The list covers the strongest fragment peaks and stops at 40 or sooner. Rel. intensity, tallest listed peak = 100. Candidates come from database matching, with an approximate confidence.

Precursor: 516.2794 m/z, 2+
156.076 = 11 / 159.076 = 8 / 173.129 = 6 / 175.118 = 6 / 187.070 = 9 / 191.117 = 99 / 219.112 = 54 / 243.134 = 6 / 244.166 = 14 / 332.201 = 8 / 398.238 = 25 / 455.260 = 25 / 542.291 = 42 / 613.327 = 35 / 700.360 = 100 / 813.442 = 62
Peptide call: AFLSASGPGPK (tentative) or AFISASGPGPK (tentative)
Measured neutral mass: 1030.544 Da
Peak labels for the leading candidate: [(159.076, "SA internal"), (191.117, "a2"), (219.112, "b2"), (244.166, "y2"), (398.238, "y4"), (455.260, "y5"), (542.291, "y6"), (613.327, "y7"), (700.360, "y8"), (813.442, "y9")]

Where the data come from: Sampled organism(s): Pseudomonas aeruginosa PAO1. Proteomic study of how zinc availability affects Pseudomonas aeruginosa, comparing cultures grown in M9 minimal medium with or without 14.2 µM added Zn2+. Strain MPAO1 and a cntM knockout unable to make the zinc-complexing metabolite pseudopaline were used, with biological triplicates analysed by both DDA and DIA. Sample details: material: cells; medium: M9 minimal medium; time: 16 h (mid-log phase). The protein sample was treated with trypsin for digestion. Measured on Q Exactive.